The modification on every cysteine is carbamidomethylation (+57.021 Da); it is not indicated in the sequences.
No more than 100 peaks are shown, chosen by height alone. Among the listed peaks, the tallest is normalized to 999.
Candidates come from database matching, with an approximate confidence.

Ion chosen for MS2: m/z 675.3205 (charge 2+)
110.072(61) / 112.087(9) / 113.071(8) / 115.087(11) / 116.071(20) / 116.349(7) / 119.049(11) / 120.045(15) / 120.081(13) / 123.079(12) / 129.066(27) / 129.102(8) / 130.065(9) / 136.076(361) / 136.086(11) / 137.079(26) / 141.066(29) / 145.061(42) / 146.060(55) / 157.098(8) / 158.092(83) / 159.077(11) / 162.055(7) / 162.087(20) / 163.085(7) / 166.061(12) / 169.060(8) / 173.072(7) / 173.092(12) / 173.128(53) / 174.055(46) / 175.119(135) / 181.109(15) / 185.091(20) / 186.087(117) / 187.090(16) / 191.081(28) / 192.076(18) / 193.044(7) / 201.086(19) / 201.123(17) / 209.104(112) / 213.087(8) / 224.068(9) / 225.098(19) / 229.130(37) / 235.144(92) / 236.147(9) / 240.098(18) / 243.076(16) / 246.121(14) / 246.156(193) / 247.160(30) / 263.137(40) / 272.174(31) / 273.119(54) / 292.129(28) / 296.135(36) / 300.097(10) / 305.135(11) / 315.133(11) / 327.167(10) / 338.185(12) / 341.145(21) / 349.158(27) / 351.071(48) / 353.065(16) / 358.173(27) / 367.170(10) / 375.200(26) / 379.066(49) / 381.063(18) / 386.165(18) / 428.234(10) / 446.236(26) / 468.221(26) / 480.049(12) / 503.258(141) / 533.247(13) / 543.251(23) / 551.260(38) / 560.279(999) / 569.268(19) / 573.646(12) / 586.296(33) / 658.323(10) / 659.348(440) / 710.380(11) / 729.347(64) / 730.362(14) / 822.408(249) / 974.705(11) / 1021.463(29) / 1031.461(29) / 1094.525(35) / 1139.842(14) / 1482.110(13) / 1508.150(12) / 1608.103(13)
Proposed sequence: SLQYEPEQEAR
Est. probability: 99%
Mods: none | Share of listed intensity explained: 26% | Bond coverage: 7 of 10 | Neutral mass: 1348.626 Da | Residues the ladder does not order: S1-L2, Y4-E5, P6-E7
Ion assignments: y1 (175.119), y2 (246.156), y3 (375.200), y4 (503.258), y6 (729.347), y8 (1021.463), b2 (201.123), y1-NH3 (158.092), y2-NH3 (229.130), y3-NH3 (358.173), a2 (173.128), Imm-R-NH3 (112.087), Imm-Y (136.076), Imm-Y M+1 (137.079), y2 M+1 (247.160)

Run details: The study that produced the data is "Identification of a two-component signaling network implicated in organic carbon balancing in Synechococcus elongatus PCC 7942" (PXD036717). The material is from Synechococcus elongatus PCC 7942 = FACHB-805. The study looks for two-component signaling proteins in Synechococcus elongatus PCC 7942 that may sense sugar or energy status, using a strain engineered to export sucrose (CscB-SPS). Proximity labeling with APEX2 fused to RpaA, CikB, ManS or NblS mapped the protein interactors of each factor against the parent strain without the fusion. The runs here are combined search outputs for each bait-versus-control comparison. The sample: strain: PCC 7942; material: cells; genotype: sucrose export strain (CscB-SPS); extract: streptavidin-enriched biotinylated proteins; comparison: CikB-APEX2 bait versus parent strain without fusion. The protease used was trypsin. Source instrument: Q Exactive. Note that fragments of known charge are reported as if singly charged.